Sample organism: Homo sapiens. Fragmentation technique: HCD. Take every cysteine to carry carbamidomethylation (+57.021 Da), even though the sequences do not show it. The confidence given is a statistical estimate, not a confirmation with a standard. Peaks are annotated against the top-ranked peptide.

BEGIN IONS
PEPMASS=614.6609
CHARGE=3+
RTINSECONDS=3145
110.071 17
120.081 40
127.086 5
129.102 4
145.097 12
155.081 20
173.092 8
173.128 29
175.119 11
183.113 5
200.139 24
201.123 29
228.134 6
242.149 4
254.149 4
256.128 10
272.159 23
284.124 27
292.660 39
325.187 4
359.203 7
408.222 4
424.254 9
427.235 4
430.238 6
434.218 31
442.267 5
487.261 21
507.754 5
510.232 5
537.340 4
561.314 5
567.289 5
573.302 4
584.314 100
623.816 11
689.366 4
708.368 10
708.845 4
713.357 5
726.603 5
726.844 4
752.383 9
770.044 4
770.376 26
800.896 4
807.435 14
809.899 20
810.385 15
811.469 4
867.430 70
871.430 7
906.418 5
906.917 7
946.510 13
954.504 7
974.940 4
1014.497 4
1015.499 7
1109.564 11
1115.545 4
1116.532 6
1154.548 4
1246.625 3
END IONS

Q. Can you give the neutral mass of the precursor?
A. In daltons, 1840.961, from (m/z − 1.00728) × 3.

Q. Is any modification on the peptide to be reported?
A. No, there is none to report.

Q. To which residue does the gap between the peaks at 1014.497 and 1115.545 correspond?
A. Delta = 101.048; match: threonine (T) (residue mass 101.048).

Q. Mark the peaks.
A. y1 +R (175.119) | y3 +SP (359.203) | y4 +A (430.238) | y5 +G (487.261) | y6 +P (584.314) | y6++ (292.660) | y7 +E (713.357) | y8 +G (770.376) | y9 +P (867.430) | y9++ (434.218) | y10 +F (1014.497) | y10++ (507.754) | y11 +T (1115.545) | b2 +SL (201.123) | b3 +A (272.159) | b5 +LG (442.267) | y6-NH3 (567.289) | b2-H2O (183.113) | b3-H2O (254.149) | b5-H2O (424.254) | b6-H2O (537.340) | a2 (173.128) | internal PG-CO (127.086) | internal TA-CO (145.097) | internal PG (155.081) | internal TA (173.092) | internal ALG (242.149) | internal ASP (256.128) | internal PGE (284.124) | imm(F) (120.081)

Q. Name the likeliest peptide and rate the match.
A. SLALGLTATFPGEPGASPR (prob. 99%)

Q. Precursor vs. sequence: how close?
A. From the calculated m/z, 614.6634, an error of -4.0 ppm follows.